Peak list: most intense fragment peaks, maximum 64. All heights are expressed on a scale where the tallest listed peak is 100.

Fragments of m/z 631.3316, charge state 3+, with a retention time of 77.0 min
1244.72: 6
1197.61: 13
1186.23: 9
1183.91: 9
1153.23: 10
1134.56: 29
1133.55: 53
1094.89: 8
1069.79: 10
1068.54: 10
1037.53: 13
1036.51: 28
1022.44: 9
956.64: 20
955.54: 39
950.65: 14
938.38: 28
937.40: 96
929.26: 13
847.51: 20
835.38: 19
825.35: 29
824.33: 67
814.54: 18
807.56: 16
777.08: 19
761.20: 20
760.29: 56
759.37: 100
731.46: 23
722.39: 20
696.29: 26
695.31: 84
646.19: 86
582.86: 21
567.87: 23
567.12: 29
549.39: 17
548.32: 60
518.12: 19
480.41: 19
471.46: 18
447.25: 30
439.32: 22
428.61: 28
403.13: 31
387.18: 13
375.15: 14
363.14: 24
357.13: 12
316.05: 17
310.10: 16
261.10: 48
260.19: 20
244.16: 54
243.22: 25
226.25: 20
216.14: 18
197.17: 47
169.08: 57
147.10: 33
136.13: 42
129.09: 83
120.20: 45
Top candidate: KDPTGFIPVLEFTGENK, 99%
Elemental formula: C87H134N20O27; Cleavages seen: 11 of 16; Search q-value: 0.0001; Precursor neutral mass: 1890.973 Da
Identified fragments: 147.10 is y1, 261.10 is y2, 447.25 is y4, 548.32 is y5, 695.31 is y6, 824.33 is y7, 937.40 is y8, 1036.51 is y9, 1133.55 is y10, 567.12 is y10^2, 244.16 is b2, 646.19 is b6, 759.37 is b7, 428.61 is b8^2, 955.54 is b9, 1068.54 is b10, 1197.61 is b11, 129.09 is y1-H2O, 807.56 is b15-H2O^2, 216.14 is a2, 120.20 is imm F, 549.39 is y5 M+1, 696.29 is y6 M+1, 760.29 is b7 M+1, 825.35 is y7 M+1, 938.38 is y8 M+1, 956.64 is b9 M+1, 1037.53 is y9 M+1, 1134.56 is y10 M+1

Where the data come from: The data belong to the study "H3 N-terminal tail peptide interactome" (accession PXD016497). Organism of origin: Xenopus laevis. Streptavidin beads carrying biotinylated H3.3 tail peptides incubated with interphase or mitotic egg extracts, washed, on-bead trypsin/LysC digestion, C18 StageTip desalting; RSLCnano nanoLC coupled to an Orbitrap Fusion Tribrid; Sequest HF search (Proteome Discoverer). Sample conditions: material: egg extract; extract: biotinylated H3.3 N-terminal tail peptide pull-down, streptavidin beads. Proteins were subjected to digestion with trypsin. Fragmentation by HCD. Expect fragment mass errors of up to 0.5 m/z.